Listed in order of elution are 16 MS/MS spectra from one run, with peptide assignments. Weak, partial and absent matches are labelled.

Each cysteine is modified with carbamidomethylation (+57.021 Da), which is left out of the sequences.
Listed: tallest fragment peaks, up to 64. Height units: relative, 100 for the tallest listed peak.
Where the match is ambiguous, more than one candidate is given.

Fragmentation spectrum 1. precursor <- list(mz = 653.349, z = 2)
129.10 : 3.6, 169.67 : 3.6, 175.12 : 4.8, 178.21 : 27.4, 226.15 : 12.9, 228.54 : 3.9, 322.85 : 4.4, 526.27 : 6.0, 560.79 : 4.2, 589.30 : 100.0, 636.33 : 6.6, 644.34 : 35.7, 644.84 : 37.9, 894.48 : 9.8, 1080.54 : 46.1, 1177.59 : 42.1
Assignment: KPGEK(+114.04)TFTQR
P(correct): 0.90
Ions assigned:
y1: 175.12
b2: 226.15
y9++: 589.30
parent-H2O++: 644.34
parent-NH3++: 644.84
y6: 894.48
y8: 1080.54
y9: 1177.59

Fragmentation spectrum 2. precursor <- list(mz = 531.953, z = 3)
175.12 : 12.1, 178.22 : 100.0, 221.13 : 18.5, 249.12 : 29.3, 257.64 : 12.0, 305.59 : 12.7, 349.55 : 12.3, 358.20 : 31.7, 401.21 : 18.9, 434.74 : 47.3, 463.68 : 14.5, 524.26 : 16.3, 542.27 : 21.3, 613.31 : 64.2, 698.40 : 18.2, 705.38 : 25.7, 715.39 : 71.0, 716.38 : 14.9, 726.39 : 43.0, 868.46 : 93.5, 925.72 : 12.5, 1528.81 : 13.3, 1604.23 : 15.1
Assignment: RSPGGSALPK(+114.04)QPER
P(correct): 0.90
Ions assigned:
y1: 175.12
y3: 401.21
y6++: 434.74
b6-H2O: 524.26
b6: 542.27
b7: 613.31
a8: 698.40
b8: 726.39
y6: 868.46

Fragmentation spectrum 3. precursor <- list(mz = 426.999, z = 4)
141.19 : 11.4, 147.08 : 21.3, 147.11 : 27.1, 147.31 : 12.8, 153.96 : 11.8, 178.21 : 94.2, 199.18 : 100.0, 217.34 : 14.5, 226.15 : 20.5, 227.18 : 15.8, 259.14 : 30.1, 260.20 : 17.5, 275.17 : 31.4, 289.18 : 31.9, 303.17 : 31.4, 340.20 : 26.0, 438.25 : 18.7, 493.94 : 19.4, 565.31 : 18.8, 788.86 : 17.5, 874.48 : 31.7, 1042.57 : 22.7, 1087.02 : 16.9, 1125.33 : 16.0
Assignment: LLPPKNPATK(+114.04)QQKQ
P(correct): 0.65
Other contenders: LLPPKNPATKQQK(+114.04)Q (0.15); LLPPK(+114.04)NPATKQQKQ (0.05)
These differ only in where the modification sits.
Ions assigned (top candidate):
y1: 147.08
a2: 199.18
b2: 227.18
y2: 275.17
internal PKN: 340.20
y6: 874.48
y8: 1042.57

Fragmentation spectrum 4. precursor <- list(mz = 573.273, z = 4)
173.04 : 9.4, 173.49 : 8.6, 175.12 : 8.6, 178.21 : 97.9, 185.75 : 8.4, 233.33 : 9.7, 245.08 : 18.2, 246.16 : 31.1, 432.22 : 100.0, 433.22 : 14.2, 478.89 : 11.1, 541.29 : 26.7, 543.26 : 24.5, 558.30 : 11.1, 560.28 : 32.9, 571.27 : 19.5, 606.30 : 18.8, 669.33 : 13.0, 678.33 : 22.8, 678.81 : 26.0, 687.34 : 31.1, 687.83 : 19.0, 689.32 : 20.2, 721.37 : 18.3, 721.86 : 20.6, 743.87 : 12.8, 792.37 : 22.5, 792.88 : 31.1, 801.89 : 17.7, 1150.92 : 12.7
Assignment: QK(+114.04)GSYLTHEASGLDEQGEAR
P(correct): 0.90
Ions assigned:
y1: 175.12
internal DE: 245.08
y2: 246.16
y4: 432.22
y5-NH3: 543.26
y5: 560.28
b9-NH3++: 571.27
b10-H2O++: 606.30
b5: 678.33
b12-NH3++: 678.81
y6: 689.32
b13++: 743.87
b14-NH3++: 792.88

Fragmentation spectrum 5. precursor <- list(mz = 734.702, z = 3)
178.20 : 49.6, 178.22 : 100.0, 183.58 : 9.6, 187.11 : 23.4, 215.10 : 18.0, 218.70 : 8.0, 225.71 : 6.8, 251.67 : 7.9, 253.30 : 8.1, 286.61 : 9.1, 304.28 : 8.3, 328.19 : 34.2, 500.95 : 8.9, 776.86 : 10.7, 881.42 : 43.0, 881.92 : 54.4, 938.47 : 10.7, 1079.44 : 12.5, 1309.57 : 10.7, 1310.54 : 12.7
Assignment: DVLLPLK(+114.04)SGSDSSQADQEAK
P(correct): 0.45
Other contenders: DVLLPLKSGSDSSQADQEAK(+114.04) (0.15); none of these (0.40)
These differ only in where the modification sits.
Ions assigned (top candidate):
a2: 187.11
b2: 215.10
b3: 328.19
y16++: 881.42
y16++ iso1: 881.92
y13: 1309.57

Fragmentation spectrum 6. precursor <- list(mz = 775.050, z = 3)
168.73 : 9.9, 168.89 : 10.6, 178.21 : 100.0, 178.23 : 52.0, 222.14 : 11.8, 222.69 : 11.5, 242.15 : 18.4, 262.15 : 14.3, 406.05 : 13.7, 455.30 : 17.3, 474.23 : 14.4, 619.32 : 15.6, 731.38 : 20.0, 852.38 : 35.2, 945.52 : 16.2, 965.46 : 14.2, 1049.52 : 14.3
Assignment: LQCIGK(+114.04)TVESQLYTNPDSR
P(correct): 0.90
Ions assigned:
b2: 242.15
y2: 262.15
y4: 474.23
y7: 852.38
y8: 965.46

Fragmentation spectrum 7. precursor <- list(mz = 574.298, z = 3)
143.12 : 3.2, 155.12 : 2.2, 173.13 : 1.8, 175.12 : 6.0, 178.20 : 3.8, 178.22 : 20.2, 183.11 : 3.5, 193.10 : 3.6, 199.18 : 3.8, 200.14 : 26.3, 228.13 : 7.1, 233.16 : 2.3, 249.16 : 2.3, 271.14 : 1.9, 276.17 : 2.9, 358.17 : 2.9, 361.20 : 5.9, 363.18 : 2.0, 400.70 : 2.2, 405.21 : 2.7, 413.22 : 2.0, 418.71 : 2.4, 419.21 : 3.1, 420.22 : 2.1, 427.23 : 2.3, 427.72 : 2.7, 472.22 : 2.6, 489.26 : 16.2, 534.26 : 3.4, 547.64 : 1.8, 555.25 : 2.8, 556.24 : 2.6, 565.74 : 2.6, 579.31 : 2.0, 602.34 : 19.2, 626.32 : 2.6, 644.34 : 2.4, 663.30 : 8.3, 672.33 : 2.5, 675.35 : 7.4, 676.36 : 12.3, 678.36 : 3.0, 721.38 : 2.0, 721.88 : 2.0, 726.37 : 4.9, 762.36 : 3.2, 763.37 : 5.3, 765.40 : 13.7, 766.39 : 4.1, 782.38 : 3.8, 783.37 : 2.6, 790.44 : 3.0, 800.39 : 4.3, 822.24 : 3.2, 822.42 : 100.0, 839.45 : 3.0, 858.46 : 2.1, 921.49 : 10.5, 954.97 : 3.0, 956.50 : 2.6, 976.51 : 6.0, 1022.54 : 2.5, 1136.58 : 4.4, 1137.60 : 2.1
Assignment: NLDK(+114.04)NTVGYLQWR
P(correct): 0.99
Ions assigned:
y1: 175.12
a2: 200.14
b2: 228.13
y2: 361.20
internal YLQ: 405.21
y3: 489.26
y4: 602.34
b11-NH3++: 672.33
y5: 765.40
b6-H2O: 782.38
b6-NH3: 783.37
b6: 800.39
y6: 822.42
y7: 921.49
y8: 1022.54
y9: 1136.58

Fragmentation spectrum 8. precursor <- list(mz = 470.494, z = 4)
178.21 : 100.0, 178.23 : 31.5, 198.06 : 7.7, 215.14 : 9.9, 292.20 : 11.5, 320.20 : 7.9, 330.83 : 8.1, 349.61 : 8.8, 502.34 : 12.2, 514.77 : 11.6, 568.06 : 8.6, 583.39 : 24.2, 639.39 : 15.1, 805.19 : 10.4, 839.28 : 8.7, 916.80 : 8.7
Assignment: QYADK(+114.04)LEFMHILTR
P(correct): 0.60
Other contenders: none of these (0.40)
Ions assigned:
y5++: 320.20
y4: 502.34
y8-H2O++: 514.77
y5: 639.39

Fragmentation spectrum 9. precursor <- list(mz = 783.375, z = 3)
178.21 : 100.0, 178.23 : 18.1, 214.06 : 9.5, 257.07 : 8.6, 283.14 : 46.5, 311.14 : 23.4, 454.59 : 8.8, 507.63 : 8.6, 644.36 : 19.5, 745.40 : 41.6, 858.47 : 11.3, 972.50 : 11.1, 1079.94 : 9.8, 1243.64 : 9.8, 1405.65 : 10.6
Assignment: YFFNK(+114.04)EGDFNNLTAAAFHK
P(correct): 0.60
Other contenders: none of these (0.40)
Ions assigned:
a2: 283.14
b2: 311.14
y6: 644.36
y7: 745.40
y8: 858.47

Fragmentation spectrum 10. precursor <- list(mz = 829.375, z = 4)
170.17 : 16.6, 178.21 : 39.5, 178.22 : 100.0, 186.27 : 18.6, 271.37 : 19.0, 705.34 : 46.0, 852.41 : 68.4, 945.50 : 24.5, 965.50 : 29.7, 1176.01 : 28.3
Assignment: AQQACIEAK(+114.04)HDKYMADMDELFSQVDEK
P(correct): 0.30
Other contenders: AQQACIEAKHDK(+114.04)YMADMDELFSQVDEK (0.30); none of these (0.40)
These differ only in where the modification sits.
Ions assigned (top candidate):
y6: 705.34
y7: 852.41
y8: 965.50

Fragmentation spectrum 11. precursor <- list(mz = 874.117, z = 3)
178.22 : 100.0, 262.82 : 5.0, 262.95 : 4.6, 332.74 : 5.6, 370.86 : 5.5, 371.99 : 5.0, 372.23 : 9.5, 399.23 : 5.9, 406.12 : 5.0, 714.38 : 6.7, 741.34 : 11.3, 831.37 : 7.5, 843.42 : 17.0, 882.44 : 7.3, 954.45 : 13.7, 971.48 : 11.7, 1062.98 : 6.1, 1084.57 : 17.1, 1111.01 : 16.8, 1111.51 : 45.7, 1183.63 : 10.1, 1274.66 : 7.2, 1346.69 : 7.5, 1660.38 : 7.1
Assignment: DK(+114.04)NSVNFKNIYVLQELDNPGAK
P(correct): 0.50
Other contenders: DKNSVNFK(+114.04)NIYVLQELDNPGAK (0.40)
These differ only in where the modification sits.
Ions assigned (top candidate):
y4: 372.23
y7: 714.38
y8: 843.42
y9-NH3: 954.45
y9: 971.48
y10: 1084.57
y11: 1183.63
b10: 1274.66
y12: 1346.69

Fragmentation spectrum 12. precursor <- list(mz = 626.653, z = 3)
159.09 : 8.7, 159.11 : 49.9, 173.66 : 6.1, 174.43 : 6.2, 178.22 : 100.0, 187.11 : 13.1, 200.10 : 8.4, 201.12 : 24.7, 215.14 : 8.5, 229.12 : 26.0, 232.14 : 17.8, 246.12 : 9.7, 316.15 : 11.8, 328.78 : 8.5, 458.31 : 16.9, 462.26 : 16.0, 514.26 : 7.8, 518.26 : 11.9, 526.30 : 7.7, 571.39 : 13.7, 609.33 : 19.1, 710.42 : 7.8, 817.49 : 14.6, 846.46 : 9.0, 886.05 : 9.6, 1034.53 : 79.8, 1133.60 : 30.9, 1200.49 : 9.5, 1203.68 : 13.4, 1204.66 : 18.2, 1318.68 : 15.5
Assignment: IDSLMNAVGCLK(+114.04)SEVK
P(correct): 0.90
Ions assigned:
a2: 201.12
b2: 229.12
b3: 316.15
y4: 462.26
y6: 817.49
y8: 1034.53
y9: 1133.60
y11: 1318.68

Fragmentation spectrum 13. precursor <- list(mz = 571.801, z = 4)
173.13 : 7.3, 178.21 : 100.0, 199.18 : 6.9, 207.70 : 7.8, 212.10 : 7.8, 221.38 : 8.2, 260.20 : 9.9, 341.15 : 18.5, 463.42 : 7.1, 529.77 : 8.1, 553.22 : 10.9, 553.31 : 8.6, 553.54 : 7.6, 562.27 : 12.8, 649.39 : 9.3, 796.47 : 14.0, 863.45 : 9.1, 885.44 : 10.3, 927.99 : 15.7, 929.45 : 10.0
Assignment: QTSIETDRVSK(+114.04)EFIEFLK
P(correct): 0.90
Ions assigned:
b2-H2O: 212.10
y2: 260.20
y5: 649.39
y6: 796.47
y13++: 863.45
y14++: 927.99

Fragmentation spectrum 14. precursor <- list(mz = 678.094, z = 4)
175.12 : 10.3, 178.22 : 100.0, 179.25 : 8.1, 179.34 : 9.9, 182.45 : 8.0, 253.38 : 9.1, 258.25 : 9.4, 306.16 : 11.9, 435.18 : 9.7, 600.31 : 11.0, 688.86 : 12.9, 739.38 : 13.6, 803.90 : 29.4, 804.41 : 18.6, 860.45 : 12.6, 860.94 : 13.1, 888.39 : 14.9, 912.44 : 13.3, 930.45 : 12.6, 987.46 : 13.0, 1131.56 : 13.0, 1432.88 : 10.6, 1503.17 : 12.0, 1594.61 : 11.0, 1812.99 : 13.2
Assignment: VSSTATTQDVIETLAEK(+114.04)FRPDMR
P(correct): 0.90
Ions assigned:
y1: 175.12
y2: 306.16
y10++: 688.86
y11++: 739.38
y12++: 803.90
y13++: 860.45

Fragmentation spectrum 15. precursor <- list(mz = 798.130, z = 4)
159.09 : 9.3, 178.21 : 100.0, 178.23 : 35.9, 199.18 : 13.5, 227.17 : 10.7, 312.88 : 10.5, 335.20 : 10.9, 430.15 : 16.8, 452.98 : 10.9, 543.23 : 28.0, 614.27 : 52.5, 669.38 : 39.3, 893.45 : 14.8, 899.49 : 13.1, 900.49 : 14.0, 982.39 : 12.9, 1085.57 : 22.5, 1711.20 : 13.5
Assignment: LLMNSCSEDK(+114.04)YVTSAYQWMVPFLHR
P(correct): 0.60
Other contenders: none of these (0.40)
Ions assigned:
W immonium: 159.09
a2: 199.18
b2: 227.17
y5++: 335.20
y5: 669.38
y7: 899.49
y7 iso1: 900.49
y8: 1085.57

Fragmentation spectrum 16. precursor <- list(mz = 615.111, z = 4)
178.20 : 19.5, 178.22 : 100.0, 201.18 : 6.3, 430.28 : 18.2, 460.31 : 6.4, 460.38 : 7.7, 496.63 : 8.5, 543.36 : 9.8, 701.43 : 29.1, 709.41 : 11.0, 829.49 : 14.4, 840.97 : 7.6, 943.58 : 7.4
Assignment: K(+114.04)LDPELHLDIKVLQSALAAIR
P(correct): 0.35
Other contenders: KLDPELHLDIK(+114.04)VLQSALAAIR (0.25); none of these (0.40)
These differ only in where the modification sits.
Ions assigned (top candidate):
y4: 430.28
y5: 543.36
y7: 701.43
y8: 829.49

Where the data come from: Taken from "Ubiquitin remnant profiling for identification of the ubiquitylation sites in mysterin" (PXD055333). The sample originates from Homo sapiens. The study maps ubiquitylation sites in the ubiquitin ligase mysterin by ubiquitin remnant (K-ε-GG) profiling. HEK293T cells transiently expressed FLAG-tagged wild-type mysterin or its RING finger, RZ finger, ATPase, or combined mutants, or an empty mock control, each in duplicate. Recorded for this sample: strain: HEK293T; material: cells; genotype: mysterin RING finger mutant (H4014N) overexpression; extract: K-ε-GG ubiquitin remnant peptide enrichment. Enzyme used for proteolysis: trypsin. Instrument: Orbitrap Fusion Lumos, HCD.